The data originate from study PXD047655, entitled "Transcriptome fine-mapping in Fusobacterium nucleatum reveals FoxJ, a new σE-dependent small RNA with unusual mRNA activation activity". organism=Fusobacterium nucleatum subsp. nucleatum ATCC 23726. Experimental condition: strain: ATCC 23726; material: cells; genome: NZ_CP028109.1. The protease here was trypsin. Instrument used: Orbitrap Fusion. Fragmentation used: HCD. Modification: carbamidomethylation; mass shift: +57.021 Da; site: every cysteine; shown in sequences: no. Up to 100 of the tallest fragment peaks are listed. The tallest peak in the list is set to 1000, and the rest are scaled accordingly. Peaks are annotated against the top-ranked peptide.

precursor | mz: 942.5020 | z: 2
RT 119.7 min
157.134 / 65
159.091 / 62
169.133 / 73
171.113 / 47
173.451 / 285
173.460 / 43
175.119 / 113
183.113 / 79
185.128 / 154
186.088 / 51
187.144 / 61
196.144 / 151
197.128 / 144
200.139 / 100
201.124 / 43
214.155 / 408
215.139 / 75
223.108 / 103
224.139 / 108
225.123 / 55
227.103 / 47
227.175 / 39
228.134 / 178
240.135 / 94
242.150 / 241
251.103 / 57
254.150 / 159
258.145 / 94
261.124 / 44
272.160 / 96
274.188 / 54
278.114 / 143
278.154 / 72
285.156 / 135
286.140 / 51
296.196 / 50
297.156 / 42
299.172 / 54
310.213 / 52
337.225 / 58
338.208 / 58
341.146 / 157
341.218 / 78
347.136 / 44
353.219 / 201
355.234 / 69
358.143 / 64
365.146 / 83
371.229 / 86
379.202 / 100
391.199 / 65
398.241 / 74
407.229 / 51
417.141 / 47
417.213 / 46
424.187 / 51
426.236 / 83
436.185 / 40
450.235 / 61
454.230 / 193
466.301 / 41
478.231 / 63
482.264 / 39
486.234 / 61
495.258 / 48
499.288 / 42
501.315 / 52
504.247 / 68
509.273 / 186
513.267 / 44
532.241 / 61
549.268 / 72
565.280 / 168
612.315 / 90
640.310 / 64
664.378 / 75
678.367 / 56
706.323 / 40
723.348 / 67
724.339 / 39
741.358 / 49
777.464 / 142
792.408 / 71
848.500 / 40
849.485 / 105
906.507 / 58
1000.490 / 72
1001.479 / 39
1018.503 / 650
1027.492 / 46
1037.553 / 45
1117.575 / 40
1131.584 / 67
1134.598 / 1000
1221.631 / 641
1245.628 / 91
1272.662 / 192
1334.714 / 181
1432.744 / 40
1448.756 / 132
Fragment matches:
- 278.154: y2 +MK
- 379.202: y3 +T
- 565.280: y4 +W
- 678.367: y5 +L
- 792.408: y6 +N
- 1018.503: y8 +PE
- 1131.584: y9 +I
- 1245.628: y10 +N
- 242.150: b2 +QI
- 355.234: b3 +L
- 261.124: y2-NH3
- 1000.490: y8-H2O
- 1001.479: y8-NH3
- 224.139: b2-H2O
- 225.123: b2-NH3
- 337.225: b3-H2O
- 338.208: b3-NH3
- 509.273: b5-NH3
- 848.500: b8-H2O
- 849.485: b8-NH3
- 214.155: a2
- 285.156: int. LNG
- 341.146: int. PEN
- 341.218: int. ILN
- 398.241: int. ILNG
- 454.230: int. NIPE
- 640.310: int. PENLW
- 741.358: int. PENLWT
- 159.091: immonium W
Rank 1: QILNGLNIPENLWTMK
Probability correct: 90%
PTMs: none
Formula: C85H138N22O24S
Monoisotopic mass: 1882.9975 Da
Matched intensity: 33%
Protein match: ABC transporter, ATP-binding protein (uup, D5RCY8)
Location: 150-165
Organism: Fusobacterium nucleatum
Residues the ladder does not order: Q1-I2, N4-L6, P9-E10, M15-K16
Likely co-fragmented peptide: LASYNLSPMELYNIVR/2 at m/z 941.99, with y1 175.119, b2 185.128, b3 272.160, y2 274.188, y4 501.315, b5 549.268, y5 664.378, y6 777.464, y7 906.507, y9 1134.598, y10 1221.631, y11 1334.714, y12 1448.756